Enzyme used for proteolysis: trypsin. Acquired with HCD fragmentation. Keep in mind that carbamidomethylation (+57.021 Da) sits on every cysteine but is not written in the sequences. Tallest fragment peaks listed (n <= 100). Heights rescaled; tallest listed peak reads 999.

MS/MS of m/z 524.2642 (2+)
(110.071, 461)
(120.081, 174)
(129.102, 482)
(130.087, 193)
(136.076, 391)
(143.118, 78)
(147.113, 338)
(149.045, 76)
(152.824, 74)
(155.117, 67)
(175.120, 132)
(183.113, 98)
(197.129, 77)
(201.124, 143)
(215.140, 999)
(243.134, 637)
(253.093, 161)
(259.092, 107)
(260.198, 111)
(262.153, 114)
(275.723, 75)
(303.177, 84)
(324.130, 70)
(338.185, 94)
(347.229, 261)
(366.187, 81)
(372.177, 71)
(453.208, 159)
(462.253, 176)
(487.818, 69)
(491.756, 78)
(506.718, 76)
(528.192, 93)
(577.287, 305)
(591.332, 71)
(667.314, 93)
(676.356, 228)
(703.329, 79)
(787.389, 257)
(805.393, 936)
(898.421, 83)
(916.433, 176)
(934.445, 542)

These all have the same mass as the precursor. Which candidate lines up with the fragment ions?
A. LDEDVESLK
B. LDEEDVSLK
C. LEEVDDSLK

Best fit: C

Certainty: 0.99
Peak labels: y1-H2O at 129.102; y1-NH3 at 130.087; y1 at 147.113; internal SL-H2O at 183.113; internal SL at 201.124; a2 at 215.140; b2 at 243.134; internal EE at 259.092; y2 at 260.198; y3 at 347.229; b3 at 372.177; y4 at 462.253; y5 at 577.287; y6 at 676.356; y7-H2O at 787.389; y7 at 805.393; y8-H2O at 916.433; y8 at 934.445